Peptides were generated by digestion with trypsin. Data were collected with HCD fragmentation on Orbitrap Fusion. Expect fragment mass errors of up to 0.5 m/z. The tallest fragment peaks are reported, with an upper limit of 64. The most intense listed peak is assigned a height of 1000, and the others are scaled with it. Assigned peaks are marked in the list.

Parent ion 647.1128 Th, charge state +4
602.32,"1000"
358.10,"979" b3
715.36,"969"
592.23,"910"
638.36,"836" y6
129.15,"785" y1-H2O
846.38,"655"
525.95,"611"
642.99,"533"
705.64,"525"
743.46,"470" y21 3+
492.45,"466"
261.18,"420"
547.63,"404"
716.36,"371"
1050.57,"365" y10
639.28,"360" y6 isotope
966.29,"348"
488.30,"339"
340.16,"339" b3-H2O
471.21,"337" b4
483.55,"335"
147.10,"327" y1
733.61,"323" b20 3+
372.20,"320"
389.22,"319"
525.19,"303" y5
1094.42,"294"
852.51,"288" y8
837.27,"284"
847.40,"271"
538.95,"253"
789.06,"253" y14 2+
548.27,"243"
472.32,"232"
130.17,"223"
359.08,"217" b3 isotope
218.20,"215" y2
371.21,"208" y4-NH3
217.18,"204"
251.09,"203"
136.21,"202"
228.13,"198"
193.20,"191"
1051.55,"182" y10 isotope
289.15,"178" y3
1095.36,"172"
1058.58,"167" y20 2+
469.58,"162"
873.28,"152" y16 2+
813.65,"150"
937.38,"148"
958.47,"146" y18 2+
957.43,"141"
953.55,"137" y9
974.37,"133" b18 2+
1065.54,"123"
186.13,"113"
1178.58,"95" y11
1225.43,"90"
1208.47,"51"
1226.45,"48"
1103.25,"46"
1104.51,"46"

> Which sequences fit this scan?
GYHLAQGNPAREIKPTTILHVAAK
Probability correct: 0.99
Could also be: none

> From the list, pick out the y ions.
y1, y2, y3, y5, y6, y8, y9, y10, y11, y14, y16, y18, y20 and y21.

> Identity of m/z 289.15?
m/z 289.15, ion y3, the last 3 residues (AAK), charge 1+.

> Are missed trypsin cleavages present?
The peptide has 1, after R11.

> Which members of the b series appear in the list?
b3, b4, b18 and b20.